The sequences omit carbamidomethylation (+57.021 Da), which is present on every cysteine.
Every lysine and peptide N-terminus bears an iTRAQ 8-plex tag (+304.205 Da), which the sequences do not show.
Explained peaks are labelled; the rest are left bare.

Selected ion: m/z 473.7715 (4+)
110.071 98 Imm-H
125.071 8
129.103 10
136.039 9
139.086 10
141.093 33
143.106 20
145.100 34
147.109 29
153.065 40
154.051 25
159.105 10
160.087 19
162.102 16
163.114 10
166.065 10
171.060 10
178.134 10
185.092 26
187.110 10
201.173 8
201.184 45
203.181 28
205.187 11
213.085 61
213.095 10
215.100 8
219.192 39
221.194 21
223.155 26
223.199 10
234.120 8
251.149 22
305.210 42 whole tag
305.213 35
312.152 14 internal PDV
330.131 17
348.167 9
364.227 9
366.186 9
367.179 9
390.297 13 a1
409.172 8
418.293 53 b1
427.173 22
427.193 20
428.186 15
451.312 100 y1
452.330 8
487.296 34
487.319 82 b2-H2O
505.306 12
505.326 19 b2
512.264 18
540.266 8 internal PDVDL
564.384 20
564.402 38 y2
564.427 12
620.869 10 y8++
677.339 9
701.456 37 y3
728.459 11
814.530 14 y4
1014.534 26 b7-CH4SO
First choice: ISM(ox)PDVDLHIK [low]; or ISM(ox)PDVDLHLK [low]
I/L variants: identical fragment masses.
Measured neutral mass: 1891.057 Da

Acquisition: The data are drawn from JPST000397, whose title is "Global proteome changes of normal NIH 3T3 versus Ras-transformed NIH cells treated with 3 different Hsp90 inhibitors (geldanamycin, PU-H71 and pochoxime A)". The sample under study is from Mus musculus. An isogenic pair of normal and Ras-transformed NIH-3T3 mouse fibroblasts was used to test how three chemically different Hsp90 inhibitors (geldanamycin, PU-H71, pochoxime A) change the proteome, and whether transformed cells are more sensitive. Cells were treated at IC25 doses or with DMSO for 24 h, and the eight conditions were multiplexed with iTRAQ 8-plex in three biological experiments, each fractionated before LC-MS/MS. The digest was prepared with trypsin. MS/MS acquired on TripleTOF 5600.